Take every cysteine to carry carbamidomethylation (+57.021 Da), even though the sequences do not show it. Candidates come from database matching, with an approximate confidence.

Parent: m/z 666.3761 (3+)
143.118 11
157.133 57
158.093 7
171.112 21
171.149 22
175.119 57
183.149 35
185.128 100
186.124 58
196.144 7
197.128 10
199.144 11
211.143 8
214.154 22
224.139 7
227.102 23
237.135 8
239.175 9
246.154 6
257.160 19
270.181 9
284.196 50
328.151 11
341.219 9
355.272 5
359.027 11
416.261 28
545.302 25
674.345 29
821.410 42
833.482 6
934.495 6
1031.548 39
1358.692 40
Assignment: LAVVAGKPETPIFEEAVAR 99%
Modifications: none | Precursor error: +3.6 ppm | Backbone bonds with an ion: 11 of 18 | Order not shown by the fragments: L1-A2, V4-K7, P8-T10, A16-V17
What each peak is:
* 185.128 = b2+
* 186.124 = internal-GK
* 175.119 = y1+
* 157.133 = a2+
* 284.196 = b3+
* 821.410 = y7+
* 1358.692 = y12+
* 1031.548 = y9+
* 183.149 = internal-PI-CO
* 674.345 = y6+
* 416.261 = y4+
* 545.302 = y5+
* 227.102 = internal-PE
* 171.149 = internal-VV-CO
* 171.112 = internal-AV
* 257.160 = internal-AGK
* 143.118 = internal-AV-CO
* 199.144 = internal-VV
* 328.151 = internal-PET
* 341.219 = internal-AVVA
* 270.181 = internal-AVV
* 211.143 = internal-PI
* 158.093 = y1-NH3+
* 934.495 = y8+
* 246.154 = y2+

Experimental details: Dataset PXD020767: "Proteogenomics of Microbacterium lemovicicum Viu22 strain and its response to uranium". This one is from Microbacterium sp. LEw-1055. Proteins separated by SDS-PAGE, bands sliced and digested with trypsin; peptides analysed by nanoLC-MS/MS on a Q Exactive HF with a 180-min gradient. Proteins were subjected to digestion with trypsin. The mass spectrometer used for acquisition was Q Exactive HF.